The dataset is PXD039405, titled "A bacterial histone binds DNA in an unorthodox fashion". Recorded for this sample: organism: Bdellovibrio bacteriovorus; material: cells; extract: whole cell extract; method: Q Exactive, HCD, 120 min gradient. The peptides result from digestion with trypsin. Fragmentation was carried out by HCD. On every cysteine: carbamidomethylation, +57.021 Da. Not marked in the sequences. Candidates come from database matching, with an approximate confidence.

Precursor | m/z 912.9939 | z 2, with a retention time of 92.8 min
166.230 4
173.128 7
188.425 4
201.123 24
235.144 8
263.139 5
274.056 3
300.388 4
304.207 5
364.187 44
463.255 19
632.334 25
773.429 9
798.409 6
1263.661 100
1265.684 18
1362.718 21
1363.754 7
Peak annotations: y6+ 773.429, y10+ 1263.661, y10++ 632.334, y11+ 1362.718, b2+ 201.123, b3+ 364.187, b4+ 463.255, a2+ 173.128, int(VY-CO) 235.144, int(VY) 263.139
Peptide matches:
1. TVYVVPQQHAWIVER	very likely
PTMs: none; Monoisotopic mass: 1823.9683 Da; Error: +2.7 ppm; Explained intensity: 84%; Bond coverage: 5 of 14; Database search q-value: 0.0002; Protein match: Putative membrane protein with protease subunit (Bd2675, Q6MJU3); Taxon: Bdellovibrio bacteriovorus; Observed mass: 1823.973 Da; Residues whose order the peaks leave open: T1-V2, P6-H9, A10-R15